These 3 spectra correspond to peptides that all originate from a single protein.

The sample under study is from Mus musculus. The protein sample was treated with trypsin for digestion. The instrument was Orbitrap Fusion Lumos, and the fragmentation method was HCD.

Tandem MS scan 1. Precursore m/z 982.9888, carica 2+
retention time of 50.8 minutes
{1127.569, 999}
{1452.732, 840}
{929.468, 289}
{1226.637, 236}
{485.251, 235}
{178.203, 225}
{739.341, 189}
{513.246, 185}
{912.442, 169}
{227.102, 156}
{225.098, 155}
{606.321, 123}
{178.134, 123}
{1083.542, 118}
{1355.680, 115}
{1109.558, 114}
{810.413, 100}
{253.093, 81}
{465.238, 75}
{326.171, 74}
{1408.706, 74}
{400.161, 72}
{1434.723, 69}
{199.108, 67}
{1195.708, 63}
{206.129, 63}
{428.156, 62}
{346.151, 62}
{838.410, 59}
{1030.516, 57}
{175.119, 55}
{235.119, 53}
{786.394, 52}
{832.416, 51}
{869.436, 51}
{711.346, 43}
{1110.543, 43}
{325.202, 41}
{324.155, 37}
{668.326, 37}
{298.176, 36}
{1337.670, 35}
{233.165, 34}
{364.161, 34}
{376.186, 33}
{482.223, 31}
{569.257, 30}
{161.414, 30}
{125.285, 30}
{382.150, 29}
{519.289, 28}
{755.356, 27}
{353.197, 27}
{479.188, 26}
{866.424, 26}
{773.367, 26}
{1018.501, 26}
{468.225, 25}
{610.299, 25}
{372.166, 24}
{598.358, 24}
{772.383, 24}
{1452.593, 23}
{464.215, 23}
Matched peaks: 175.119 y1 +R | 519.289 y5 | 606.321 y6 +S | 832.416 y8 +PE | 929.468 y9 +P | 465.238 y9++ | 1030.516 y10 +T | 1127.569 y11 +P | 1226.637 y12 +V | 1355.680 y13 +E | 1452.732 y14 +P | 376.186 b3 +LFD | 513.246 b4 +H | 610.299 b5 +P | 739.341 b6 +E | 838.410 b7 +V | 912.442 y9-NH3 | 1109.558 y11-H2O | 1110.543 y11-NH3 | 1337.670 y13-H2O | 1434.723 y14-H2O | 786.394 y15-H2O++ | 1018.501 b9-H2O | 233.165 a2 | 485.251 a4 | 711.346 a6 | 810.413 a7 | 199.108 int(PT) | 225.098 int(DH-CO) | 227.102 int(PE) | 235.119 int(HP) | 253.093 int(DH) | 298.176 int(VPT) | 324.155 int(PPE) | 326.171 int(PEV) | 346.151 int(HPE-H2O) | 364.161 int(HPE) | 400.161 int(FDH) | 479.188 int(DHPE) | 482.223 int(PPESA) | 569.257 int(PPESAS)
Likeliest peptide: LFDHPEVPTPPESASVSR (very strong)

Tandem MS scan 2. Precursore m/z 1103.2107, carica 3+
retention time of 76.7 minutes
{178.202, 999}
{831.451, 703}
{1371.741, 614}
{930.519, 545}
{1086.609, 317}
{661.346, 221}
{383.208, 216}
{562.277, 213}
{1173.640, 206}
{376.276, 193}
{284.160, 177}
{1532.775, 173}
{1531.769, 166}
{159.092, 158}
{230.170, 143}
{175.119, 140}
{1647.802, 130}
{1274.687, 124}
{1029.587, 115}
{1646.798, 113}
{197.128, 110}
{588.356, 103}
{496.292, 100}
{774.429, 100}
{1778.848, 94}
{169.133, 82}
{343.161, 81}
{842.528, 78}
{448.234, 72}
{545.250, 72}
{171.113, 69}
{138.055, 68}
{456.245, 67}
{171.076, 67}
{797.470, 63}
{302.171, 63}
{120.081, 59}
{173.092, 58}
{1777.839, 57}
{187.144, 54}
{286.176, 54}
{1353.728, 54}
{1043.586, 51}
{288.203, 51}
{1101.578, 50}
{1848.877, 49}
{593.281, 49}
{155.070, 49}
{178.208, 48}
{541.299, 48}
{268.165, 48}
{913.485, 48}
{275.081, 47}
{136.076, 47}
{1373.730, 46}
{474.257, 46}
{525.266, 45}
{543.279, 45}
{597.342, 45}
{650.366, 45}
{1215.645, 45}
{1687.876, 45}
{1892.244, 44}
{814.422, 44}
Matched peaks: 175.119 y1 +R | 288.203 y2 +L | 448.234 y3 +C(cam) | 562.277 y4 +N | 661.346 y5 +V | 774.429 y6 +L | 831.451 y7 +G | 930.519 y8 +V | 1029.587 y9 +V | 1086.609 y10 +G | 1173.640 y11 +S | 1274.687 y12 +T | 1371.741 y13 +P | 1531.769 y14 +C(cam) | 1646.798 y15 +D | 1777.839 y16 +M | 1848.877 y17 +A | 302.171 b3 +STL | 474.257 b5 +AT | 545.250 y4-NH3 | 814.422 y7-NH3 | 913.485 y8-NH3 | 1353.728 y13-H2O | 171.076 b2-H2O | 284.160 b3-H2O | 456.245 b5-H2O | 543.279 b6-H2O | 169.133 int(PV-CO) | 171.113 int(GL) | 173.092 int(AT) | 197.128 int(PV) | 268.165 int(TLA-H2O) | 275.081 int(NC(cam)) | 286.176 int(TLA) | 343.161 int(PTSG) | 383.208 int(PVW) | 496.292 int(PVWL) | 541.299 int(PTSGVV) | 597.342 int(PVWLT) | 159.092 immonium W | 1532.775 y14 isotope | 1647.802 y15 isotope | 1778.848 y16 isotope
Likeliest peptide: STLATSSSQPVWLTAMDC(cam)PTSGVVGLVNC(cam)LR (very strong)

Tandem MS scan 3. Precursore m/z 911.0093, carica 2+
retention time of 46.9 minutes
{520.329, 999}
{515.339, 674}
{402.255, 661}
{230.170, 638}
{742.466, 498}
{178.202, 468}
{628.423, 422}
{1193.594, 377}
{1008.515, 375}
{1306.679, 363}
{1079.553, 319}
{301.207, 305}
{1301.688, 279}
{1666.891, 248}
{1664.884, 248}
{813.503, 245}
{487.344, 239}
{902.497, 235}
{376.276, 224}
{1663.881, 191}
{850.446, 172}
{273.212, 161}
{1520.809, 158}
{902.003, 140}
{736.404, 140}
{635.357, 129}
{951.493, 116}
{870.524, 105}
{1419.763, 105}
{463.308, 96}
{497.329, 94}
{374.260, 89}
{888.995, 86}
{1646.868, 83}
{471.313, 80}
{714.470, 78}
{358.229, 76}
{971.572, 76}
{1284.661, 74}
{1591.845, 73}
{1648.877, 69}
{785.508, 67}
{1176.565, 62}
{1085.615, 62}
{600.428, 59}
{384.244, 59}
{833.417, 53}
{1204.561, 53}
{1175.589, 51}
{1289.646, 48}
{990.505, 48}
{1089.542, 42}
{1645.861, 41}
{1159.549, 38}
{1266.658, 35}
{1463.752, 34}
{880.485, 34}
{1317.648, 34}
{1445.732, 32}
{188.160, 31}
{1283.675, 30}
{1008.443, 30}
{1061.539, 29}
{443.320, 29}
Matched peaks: 376.276 y1 +K(tmt) | 463.308 y2 +S | 520.329 y3 +G | 635.357 y4 +D | 736.404 y5 +T | 850.446 y6 +N | 951.493 y7 +T | 1008.515 y8 +G | 1079.553 y9 +A | 1193.594 y10 +N | 1306.679 y11 +L | 1419.763 y12 +I | 1520.809 y13 +T | 301.207 b1 +(tmt)-A | 402.255 b2 +T | 515.339 b3 +I | 628.423 b4 +L | 742.466 b5 +N | 813.503 b6 +A | 870.524 b7 +G | 971.572 b8 +T | 1085.615 b9 +N | 1301.688 b11 +TD | 1445.732 b13 +GS | 833.417 y6-NH3 | 990.505 y8-H2O | 1061.539 y9-H2O | 1175.589 y10-H2O | 1176.565 y10-NH3 | 1289.646 y11-NH3 | 384.244 b2-H2O | 497.329 b3-H2O | 1283.675 b11-H2O | 1284.661 b11-NH3 | 273.212 a1 | 374.260 a2 | 487.344 a3 | 600.428 a4 | 714.470 a5 | 785.508 a6 | 902.003 prec-H2O++ | 902.497 prec-NH3++ | 230.170 whole tag
Likeliest peptide: (tmt)-ATILNAGTNTDGSK(tmt) (very strong)

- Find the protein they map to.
  Fatty acid synthase (Fasn, P19096).